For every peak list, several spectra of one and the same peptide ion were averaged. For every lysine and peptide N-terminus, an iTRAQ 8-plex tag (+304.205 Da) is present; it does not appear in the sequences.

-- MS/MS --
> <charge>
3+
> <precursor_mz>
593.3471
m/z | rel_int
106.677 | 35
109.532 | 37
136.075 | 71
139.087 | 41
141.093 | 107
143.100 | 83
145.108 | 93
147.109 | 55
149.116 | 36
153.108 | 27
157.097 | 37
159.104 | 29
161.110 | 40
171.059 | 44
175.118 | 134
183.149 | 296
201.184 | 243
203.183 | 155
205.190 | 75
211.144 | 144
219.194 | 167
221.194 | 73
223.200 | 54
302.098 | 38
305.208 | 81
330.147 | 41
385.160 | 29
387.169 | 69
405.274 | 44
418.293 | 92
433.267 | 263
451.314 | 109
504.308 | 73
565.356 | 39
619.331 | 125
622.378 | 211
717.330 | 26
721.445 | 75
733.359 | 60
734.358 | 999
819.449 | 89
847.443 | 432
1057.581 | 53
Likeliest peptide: QADDLPLVGNK
Estimated confidence: 99%
Modifications: only the fixed ones
Calculated mass: 1777.0195 Da
Backbone bonds with an ion: 9 of 10
Peak assignments:
ion	m/z
y1	451.31
y2	565.36
y3	622.38
y4	721.45
b1	433.27
b2	504.31
b3	619.33
b4	734.36
b5	847.44
b7	1057.58
b4-17	717.33
a1	405.27
a5	819.45
int. VG	157.10
int. LP-28	183.15
int. LP	211.14
int. ADD	302.10
whole tag	305.21

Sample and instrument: Species of origin: Arabidopsis thaliana. The fragmentation method was HCD.